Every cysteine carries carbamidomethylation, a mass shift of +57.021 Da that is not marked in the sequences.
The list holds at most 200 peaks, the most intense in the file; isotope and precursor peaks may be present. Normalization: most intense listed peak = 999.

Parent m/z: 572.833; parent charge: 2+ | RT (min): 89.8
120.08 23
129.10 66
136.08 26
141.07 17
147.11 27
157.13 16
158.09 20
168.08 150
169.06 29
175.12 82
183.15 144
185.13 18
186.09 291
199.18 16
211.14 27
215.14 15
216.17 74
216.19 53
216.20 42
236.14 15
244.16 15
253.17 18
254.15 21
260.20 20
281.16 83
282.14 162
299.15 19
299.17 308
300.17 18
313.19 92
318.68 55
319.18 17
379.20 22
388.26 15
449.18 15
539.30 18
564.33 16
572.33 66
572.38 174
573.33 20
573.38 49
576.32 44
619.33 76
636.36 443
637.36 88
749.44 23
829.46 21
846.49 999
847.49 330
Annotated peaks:
y1 175.12
y5 539.30
y6 636.36
y6 2+ 318.68
y7 749.44
y8 846.49
b2 186.09
b3 299.17
y6-NH3 619.33
y8-NH3 829.46
b2-H2O 168.08
b2-NH3 169.06
b3-H2O 281.16
b3-NH3 282.14
b4-NH3 379.20
a2 158.09
IP-CO internal 183.15
IP internal 211.14
b3 iso1 300.17
y6 2+ iso1 319.18
y6 iso1 637.36
y8 iso1 847.49
Proposed peptide: QGIPIPGIGHR
ID confidence: secure
Mods: none
Elemental formula: C51H85N17O13
Theoretical neutral mass: 1143.6513 Da
Intensity explained: 77%
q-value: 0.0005
Residues the ladder does not order: Q1-G2, G7-H10

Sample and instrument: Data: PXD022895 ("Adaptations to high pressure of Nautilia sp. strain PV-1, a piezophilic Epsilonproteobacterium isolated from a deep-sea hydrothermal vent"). The origin of the sample is Nautilia sp. PV-1. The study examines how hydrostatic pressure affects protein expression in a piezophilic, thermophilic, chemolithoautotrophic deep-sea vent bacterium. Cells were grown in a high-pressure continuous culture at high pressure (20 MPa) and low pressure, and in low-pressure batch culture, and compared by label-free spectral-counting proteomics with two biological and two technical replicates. Sample conditions: strain: PV-1; material: cells; genome: NZ_CP026530. The protease here was trypsin. Spectra from Q Exactive HF.